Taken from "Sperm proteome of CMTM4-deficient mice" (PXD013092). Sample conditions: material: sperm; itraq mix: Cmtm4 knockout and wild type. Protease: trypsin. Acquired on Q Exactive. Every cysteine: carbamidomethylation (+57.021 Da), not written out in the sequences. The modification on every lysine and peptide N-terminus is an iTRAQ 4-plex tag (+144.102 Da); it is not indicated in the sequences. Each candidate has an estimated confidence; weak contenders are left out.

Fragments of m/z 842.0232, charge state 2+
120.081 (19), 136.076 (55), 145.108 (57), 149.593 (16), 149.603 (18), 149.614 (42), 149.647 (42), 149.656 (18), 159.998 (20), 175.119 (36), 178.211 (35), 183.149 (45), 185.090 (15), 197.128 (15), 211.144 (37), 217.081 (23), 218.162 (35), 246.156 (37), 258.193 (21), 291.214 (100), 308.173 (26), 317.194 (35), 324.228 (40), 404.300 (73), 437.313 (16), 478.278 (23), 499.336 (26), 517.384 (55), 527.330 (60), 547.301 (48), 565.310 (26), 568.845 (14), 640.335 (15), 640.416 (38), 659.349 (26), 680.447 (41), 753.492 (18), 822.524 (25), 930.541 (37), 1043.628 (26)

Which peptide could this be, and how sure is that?
TAPLLLSYYLIK, very high

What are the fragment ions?
136.08: immonium Y
145.11: tag ion
183.15: internal-PL-28
211.14: internal-PL
218.16: a1
246.16: b1
291.21: y1
317.19: b2
324.23: internal-PLL
404.30: y2
437.31: internal-PLLL
499.34: a4
517.38: y3
527.33: b4
640.42: b5
680.45: y4
753.49: b6
822.52: b7-18
930.54: y6
1043.63: y7